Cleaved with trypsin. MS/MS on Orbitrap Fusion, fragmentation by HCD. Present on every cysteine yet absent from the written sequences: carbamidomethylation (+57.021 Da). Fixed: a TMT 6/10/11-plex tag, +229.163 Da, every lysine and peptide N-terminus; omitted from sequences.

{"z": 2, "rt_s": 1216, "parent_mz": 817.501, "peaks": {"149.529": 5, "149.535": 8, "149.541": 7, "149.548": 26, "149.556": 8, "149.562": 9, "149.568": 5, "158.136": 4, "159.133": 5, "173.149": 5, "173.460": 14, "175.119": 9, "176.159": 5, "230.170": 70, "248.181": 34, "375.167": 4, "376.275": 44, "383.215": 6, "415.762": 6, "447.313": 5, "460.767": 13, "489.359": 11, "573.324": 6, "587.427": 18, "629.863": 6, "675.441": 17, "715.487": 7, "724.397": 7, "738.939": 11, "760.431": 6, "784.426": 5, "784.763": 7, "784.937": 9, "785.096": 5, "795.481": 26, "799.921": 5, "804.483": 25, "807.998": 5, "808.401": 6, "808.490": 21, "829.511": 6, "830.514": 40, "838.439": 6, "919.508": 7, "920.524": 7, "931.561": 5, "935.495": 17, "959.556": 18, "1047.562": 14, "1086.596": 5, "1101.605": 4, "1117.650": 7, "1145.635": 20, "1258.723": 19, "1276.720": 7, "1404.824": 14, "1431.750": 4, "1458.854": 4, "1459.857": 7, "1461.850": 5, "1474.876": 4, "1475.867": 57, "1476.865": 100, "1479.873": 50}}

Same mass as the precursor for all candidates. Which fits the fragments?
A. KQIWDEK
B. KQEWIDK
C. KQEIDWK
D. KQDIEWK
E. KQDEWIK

It's E: KQDEWIK.

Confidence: 99%
Peak labels: 376.275 y1 | 489.359 y2 | 675.441 y3 | 804.483 y4 | 919.508 y5 | 1047.562 y6 | 587.427 b1 | 715.487 b2 | 830.514 b3 | 959.556 b4 | 1145.635 b5 | 573.324 b5++ | 1258.723 b6 | 629.863 b6++ | 931.561 a4 | 808.490 precursor-H2O++ | 230.170 tag ion